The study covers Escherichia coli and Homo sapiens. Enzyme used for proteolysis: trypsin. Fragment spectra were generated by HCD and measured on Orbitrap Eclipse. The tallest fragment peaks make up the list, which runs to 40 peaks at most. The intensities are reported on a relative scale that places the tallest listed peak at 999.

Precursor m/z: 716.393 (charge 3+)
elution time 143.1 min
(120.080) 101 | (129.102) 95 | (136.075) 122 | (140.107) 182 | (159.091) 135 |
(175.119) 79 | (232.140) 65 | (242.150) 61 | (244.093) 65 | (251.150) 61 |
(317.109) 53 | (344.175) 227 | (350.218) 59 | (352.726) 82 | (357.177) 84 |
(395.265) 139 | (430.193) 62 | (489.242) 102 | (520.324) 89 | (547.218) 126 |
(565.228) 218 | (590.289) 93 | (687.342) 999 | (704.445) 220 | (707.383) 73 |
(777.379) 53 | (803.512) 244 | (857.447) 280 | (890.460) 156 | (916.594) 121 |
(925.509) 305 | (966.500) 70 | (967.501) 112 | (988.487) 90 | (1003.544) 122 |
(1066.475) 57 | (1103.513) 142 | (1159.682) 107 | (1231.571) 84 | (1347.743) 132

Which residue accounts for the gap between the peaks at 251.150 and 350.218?
Spacing 99.068 -> valine (V), residue mass 99.068.

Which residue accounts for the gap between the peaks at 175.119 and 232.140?
The residue mass of glycine (G) is 57.021, which matches the gap of 57.021.

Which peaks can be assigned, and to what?
175.119: y1 +R, 232.140: y2 +G, 489.242: y5 +GAE, 590.289: y6 +T, 687.342: y7 +P, 344.175: y7 2+, 857.447: y9 +GL, 988.487: y10 +M, 1103.513: y11 +D, 1231.571: y12 +Q, 251.150: b2 +LH, 350.218: b3 +V, 520.324: b5 +AV, 704.445: b6 +K[Propionyl], 352.726: b6 2+, 803.512: b7 +V, 916.594: b8 +L, 1159.682: b10 +QD, 1347.743: b12 +MG, 242.150: LQ internal, 244.093: QD internal, 357.177: LQD internal

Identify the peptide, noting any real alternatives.
LHVAVK[Propionyl]VLQDMGLPTGAEGR
Match confidence: fairly high

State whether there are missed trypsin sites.
No, none.

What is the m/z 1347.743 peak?
The ion at m/z 1347.743 is b12, corresponding to the first 12 residues (LHVAVKVLQDMG), charge 1+.

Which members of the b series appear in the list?
b2, b3, b5, b6, b7, b8, b10 and b12.